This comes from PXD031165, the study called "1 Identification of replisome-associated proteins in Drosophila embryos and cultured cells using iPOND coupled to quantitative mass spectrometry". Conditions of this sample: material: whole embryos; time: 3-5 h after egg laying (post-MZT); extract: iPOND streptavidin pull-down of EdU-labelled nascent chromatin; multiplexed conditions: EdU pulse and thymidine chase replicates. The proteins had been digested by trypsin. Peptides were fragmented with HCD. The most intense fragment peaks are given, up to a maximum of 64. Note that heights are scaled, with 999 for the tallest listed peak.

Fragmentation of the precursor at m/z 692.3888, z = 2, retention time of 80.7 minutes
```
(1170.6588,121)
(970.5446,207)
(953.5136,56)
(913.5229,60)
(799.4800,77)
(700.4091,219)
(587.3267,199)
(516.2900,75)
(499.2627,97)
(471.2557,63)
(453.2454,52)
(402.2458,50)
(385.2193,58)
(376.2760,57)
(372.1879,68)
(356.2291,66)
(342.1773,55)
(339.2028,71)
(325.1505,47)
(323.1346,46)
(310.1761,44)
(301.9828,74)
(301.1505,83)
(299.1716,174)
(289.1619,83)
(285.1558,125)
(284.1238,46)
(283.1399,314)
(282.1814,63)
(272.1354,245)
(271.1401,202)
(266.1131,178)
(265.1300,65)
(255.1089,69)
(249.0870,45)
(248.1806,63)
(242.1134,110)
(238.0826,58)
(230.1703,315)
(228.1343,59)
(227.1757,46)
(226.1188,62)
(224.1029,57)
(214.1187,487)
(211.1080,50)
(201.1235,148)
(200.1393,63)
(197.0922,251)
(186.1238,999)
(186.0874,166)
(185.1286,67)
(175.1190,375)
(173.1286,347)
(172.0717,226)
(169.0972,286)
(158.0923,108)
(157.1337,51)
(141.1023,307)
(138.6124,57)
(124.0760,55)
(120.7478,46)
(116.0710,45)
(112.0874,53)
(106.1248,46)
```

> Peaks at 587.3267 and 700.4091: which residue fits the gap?
The difference is 113.0824, which corresponds to leucine or isoleucine (L/I), residue mass 113.0841.

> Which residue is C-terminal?
R = arginine.

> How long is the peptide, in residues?
13 residues long.

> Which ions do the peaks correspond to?
112.0874 R-NH3 immonium
157.1337 int LA-CO
158.0923 y1-NH3
172.0717 int GN
173.1286 int SL-CO
175.1190 y1
185.1286 int LA
186.0874 int AN
186.1238 a2
197.0922 b2-NH3
200.1393 int NI-CO
201.1235 int SL
214.1187 b2
228.1343 int NI
271.1401 int GNV
272.1354 y2-NH3
283.1399 b3-H2O
284.1238 b3-NH3
285.1558 int LGN
289.1619 y2
299.1716 int LAN
301.1505 b3
342.1773 int NIN
372.1879 int SLGN
385.2193 y3-NH3
402.2458 y3
453.2454 b5-H2O
471.2557 b5
499.2627 y4-NH3
516.2900 y4
587.3267 y5
700.4091 y6
799.4800 y7
913.5229 y8
953.5136 y9-NH3
970.5446 y9
1170.6588 y11

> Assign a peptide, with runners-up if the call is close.
1) NVSLGNVLANINR: very strong, 99%